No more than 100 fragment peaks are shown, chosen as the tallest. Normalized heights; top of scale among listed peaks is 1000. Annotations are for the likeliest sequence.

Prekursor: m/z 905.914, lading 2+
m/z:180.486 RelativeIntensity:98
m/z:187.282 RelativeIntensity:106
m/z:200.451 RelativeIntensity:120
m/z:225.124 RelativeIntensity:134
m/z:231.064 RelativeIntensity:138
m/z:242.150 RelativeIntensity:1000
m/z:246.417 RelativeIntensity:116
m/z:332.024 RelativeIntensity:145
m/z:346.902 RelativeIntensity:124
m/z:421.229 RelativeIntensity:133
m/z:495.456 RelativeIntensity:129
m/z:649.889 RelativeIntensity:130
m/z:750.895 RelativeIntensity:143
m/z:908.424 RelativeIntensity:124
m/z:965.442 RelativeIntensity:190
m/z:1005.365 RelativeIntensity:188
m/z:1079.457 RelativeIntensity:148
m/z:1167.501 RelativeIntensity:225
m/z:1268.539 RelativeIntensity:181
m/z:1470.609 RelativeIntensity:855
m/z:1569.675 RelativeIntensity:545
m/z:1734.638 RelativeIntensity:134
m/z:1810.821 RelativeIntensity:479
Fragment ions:
y3 +HHK 421.229
y8 965.442
y10 +SD 1167.501
y11 +T 1268.539
y13 +SD 1470.609
y14 +V 1569.675
b2 +IQ 242.150
b2-NH3 225.124
precursor 1810.821
Interpretation: IQVSDTSDDETQAHHK
Estimated confidence: fairly confident
Could also be: none
PTMs: none | Formula: C73H115N23O31 | Calculated mass: 1809.8129 Da | Explained intensity: 67% | Bonds covered: 6 of 15 | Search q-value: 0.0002 | Protein: Pre-rRNA-processing protein RIX1 (RIX1, P38883) | Taxon: Saccharomyces cerevisiae | Neutral mass: 1809.813 Da | Residues the ladder does not order: I1-Q2, S4-D5, S7-D8, D9-A13, H14-K16

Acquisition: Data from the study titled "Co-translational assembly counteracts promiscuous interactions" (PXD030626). Species of origin: Saccharomyces cerevisiae. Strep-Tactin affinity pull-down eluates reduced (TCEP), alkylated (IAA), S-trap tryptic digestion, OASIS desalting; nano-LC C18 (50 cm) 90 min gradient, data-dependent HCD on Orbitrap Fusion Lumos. Sample conditions: material: affinity pull-down eluate. The proteins were cleaved with trypsin. Recorded on Orbitrap Fusion Lumos. Fragment m/z values are singly charged equivalents where a charge could be assigned, and as recorded otherwise.